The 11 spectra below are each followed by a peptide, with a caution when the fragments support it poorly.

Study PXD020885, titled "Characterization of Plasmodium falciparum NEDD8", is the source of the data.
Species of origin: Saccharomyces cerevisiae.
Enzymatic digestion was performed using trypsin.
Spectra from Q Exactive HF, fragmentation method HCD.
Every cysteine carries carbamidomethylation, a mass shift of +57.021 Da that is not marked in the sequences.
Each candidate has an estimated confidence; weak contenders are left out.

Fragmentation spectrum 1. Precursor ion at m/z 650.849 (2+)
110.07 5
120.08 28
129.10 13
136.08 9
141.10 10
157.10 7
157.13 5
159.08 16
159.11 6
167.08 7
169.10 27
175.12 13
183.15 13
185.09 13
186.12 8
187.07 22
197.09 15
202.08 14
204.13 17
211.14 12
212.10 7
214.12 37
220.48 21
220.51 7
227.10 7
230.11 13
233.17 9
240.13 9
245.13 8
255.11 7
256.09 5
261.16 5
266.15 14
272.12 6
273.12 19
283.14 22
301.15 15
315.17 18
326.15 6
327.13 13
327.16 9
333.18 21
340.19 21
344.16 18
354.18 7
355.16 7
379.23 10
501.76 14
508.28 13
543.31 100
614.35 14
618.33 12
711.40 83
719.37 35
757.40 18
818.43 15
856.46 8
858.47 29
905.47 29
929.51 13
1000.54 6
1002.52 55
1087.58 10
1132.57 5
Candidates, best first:
1) NVSAAPSVPVTMK (confidence 0.80)
Peaks accounted for:
y1-H2O 129.10
a2 186.12
b2-NH3 197.09
b2 214.12
b3-H2O 283.14
b3 301.15
b4-H2O 354.18
b4-NH3 355.16
y8 858.47
b10-NH3 905.47
y9 929.51
y10 1000.54
y11 1087.58

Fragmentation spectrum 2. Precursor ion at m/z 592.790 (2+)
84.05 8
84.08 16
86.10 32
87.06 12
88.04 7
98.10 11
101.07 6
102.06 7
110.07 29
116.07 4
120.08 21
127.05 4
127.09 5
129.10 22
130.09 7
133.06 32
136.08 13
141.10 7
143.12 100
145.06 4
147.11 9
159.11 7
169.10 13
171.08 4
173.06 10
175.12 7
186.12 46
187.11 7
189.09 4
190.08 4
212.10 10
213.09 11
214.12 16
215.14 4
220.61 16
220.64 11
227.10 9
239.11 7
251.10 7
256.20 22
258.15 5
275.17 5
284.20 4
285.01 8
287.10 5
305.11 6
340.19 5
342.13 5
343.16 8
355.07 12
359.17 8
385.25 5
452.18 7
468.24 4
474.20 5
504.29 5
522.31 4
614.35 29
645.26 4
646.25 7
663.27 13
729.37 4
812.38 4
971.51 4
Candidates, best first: no confident match

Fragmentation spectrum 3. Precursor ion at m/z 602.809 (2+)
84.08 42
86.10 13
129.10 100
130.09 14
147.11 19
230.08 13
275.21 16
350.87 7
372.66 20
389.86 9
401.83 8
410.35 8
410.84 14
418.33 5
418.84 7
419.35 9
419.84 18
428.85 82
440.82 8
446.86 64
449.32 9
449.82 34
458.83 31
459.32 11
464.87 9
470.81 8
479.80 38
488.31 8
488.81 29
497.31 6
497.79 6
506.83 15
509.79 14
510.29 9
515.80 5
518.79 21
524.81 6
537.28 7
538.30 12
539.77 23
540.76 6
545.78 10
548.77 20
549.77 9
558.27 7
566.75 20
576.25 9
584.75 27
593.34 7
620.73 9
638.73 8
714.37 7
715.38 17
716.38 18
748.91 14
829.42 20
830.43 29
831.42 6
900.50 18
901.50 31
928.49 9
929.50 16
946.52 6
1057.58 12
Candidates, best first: unassigned

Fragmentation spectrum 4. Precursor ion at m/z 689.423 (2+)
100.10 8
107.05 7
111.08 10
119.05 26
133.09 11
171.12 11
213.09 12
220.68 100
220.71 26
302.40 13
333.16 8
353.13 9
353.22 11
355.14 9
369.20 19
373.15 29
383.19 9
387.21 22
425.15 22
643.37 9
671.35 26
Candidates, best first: unassigned

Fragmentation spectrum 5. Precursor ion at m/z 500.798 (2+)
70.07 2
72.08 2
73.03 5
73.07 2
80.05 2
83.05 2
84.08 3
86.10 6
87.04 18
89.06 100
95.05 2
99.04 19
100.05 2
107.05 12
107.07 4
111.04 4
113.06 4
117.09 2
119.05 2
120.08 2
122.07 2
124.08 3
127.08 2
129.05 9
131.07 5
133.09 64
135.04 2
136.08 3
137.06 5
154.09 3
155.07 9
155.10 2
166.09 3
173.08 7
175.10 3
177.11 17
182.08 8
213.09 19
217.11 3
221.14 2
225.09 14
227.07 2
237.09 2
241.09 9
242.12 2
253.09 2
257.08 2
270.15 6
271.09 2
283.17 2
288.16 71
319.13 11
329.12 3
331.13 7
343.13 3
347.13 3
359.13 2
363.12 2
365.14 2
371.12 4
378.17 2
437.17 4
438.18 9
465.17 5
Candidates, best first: unidentified

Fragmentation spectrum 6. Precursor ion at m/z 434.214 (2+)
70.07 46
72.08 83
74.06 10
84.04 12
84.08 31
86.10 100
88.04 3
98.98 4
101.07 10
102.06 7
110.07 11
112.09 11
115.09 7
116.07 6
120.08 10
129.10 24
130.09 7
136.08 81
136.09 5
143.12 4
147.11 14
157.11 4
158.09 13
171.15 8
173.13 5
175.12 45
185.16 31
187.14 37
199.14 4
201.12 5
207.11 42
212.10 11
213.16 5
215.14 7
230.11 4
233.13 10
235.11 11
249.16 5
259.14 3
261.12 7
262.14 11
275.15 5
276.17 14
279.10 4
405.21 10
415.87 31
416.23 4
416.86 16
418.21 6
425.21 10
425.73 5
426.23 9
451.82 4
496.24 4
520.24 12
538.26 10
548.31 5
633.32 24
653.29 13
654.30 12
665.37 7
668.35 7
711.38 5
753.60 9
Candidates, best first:
1) AYLDETR (confidence 0.80)
Peaks accounted for:
imm. T 74.06
imm. E-H2O 84.04
imm. L/I 86.10
imm. D 88.04
imm. E 102.06
imm. R-NH3 112.09
imm. Y 136.08
y1-H2O 157.11
y1-NH3 158.09
y1 175.12
a2 207.11
b2 235.11
y2-NH3 259.14
y2 276.17
y3 405.21
parent-H2O^2 425.21
y4 520.24
y5 633.32

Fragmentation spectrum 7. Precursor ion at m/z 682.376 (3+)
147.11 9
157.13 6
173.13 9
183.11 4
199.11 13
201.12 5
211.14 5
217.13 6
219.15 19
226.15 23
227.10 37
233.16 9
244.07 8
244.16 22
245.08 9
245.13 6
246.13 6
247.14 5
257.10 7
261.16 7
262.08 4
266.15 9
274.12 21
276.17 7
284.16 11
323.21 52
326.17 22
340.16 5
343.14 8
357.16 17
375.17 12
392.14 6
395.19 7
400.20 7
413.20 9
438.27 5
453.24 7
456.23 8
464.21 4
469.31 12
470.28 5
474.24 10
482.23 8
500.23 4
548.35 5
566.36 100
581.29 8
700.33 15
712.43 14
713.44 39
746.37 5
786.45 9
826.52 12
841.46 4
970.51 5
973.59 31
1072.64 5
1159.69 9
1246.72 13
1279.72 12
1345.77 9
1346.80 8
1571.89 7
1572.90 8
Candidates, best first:
1) VFDEFKPLVEEPQNLIK (confidence 0.45)
Peaks accounted for:
y1 147.11
a2 219.15
y4^2 244.16
b2 247.14
y4-H2O 469.31
y6 712.43
y8 970.51
y11 1279.72

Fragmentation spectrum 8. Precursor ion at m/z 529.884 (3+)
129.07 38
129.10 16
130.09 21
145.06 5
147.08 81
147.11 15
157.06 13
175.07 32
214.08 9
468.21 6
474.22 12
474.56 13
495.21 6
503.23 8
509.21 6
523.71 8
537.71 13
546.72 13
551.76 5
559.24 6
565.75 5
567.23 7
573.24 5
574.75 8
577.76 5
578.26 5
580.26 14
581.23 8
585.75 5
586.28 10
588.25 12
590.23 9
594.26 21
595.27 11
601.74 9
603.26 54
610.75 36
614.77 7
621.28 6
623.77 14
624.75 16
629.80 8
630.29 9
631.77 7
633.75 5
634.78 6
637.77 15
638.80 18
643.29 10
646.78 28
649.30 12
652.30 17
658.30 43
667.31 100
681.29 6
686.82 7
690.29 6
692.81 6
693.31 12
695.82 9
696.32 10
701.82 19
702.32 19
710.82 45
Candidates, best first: not identified

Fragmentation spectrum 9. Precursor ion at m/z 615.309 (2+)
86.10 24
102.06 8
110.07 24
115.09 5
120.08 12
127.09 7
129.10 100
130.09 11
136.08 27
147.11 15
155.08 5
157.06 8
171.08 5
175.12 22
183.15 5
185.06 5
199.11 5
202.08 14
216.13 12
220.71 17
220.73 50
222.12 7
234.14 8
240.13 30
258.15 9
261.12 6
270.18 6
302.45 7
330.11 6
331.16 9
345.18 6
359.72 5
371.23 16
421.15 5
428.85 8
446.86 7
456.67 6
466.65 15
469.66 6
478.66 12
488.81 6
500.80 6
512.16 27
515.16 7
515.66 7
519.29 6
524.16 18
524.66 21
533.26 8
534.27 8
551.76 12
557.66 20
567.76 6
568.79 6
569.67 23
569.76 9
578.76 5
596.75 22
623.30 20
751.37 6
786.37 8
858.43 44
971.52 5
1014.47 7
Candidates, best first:
1) SKDIYPYESK (confidence 0.85)
Calculated mass: 1228.5976 Da; Matched intensity: 30%
Peaks accounted for:
imm. L/I 86.10
imm. E 102.06
y1-H2O 129.10
y1-NH3 130.09
imm. Y 136.08
y1 147.11
b2-NH3 199.11
b2 216.13
y2 234.14
b3 331.16
y3-H2O 345.18
y5 623.30
y6 786.37
y8 1014.47

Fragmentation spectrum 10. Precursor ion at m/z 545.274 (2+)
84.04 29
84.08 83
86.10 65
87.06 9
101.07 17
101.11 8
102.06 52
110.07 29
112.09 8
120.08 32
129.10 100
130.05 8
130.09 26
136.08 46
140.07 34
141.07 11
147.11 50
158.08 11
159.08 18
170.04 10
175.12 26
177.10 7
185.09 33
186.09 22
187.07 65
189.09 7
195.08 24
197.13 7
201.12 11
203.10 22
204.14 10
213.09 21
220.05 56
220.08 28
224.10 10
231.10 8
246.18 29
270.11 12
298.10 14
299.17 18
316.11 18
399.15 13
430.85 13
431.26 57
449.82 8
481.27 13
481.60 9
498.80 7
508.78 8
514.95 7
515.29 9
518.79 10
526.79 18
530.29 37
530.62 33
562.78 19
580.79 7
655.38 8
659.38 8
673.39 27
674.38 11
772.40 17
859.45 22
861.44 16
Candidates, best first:
1) ETGEELGQVK (confidence 0.90)
Calculated mass: 1088.5350 Da; Matched intensity: 48%
Peaks accounted for:
imm. E-H2O 84.04
imm. K-NH3 84.08
imm. L/I 86.10
imm. Q 101.07
imm. K 101.11
a1 102.06
y1-H2O 129.10
y1-NH3 130.09
y1 147.11
a2 203.10
b2-H2O 213.09
b2 231.10
y2 246.18
b3-H2O 270.11
internal GEE-H2O 298.10
internal LGQ 299.17
internal GEE 316.11
b4-H2O 399.15
y4 431.26
y6-H2O 655.38
y6 673.39
y8 859.45

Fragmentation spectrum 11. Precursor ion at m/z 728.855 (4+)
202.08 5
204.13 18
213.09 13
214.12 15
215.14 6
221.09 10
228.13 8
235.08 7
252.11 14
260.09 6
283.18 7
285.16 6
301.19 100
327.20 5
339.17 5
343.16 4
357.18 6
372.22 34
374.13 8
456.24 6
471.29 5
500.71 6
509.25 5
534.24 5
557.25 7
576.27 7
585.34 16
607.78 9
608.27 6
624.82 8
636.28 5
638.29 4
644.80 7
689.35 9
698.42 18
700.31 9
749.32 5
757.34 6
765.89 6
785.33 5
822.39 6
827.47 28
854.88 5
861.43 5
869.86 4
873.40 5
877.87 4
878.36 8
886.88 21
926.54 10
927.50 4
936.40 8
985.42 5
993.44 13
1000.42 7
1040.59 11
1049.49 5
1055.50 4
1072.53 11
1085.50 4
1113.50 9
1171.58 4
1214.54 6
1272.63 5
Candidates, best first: no peptide assigned